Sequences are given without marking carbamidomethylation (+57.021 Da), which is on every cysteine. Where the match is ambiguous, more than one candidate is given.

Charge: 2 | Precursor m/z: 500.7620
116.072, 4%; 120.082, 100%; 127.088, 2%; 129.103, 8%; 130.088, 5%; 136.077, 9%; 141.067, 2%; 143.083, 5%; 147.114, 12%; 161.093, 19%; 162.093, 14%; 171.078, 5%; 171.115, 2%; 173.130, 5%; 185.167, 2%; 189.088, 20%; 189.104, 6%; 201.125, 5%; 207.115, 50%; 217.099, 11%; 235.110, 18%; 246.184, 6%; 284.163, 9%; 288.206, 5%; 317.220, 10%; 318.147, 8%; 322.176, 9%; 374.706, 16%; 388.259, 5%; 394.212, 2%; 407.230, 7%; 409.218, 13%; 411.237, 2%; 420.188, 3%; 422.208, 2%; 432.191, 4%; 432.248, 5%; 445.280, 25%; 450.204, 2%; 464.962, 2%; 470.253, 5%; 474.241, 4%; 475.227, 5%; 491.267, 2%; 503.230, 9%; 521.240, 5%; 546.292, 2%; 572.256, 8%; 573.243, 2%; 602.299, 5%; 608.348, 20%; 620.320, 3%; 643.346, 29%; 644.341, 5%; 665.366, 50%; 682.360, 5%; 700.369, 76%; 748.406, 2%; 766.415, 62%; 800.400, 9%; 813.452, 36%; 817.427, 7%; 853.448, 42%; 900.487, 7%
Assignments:
y1 147.114
y2 246.184
y3 317.220
y4 388.259
y5 445.280
y6 608.348
y7 665.366
y8 766.415
y9 853.448
b2 235.110
y1-H2O 129.103
y1-NH3 130.088
y8-H2O 748.406
y8-H2O++ 374.706
b2-H2O 217.099
b3-H2O 318.147
a2 207.115
int AA 143.083
int ST-CO 161.093
int ST-H2O 171.078
int AV 171.115
int ST 189.088
imm. F 120.082
imm. Y 136.077
Ranked matches:
1) FSTGYGAAVK (confidence 99%)
Theoretical neutral mass: 999.5025 Da
Mass error: +6.9 ppm
Protein: All-trans-retinol dehydrogenase [NAD(+)] ADH7 (ADH7, P40394)
Order not shown by the fragments: none

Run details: Organism(s): Homo sapiens. Spectra were acquired by HCD fragmentation.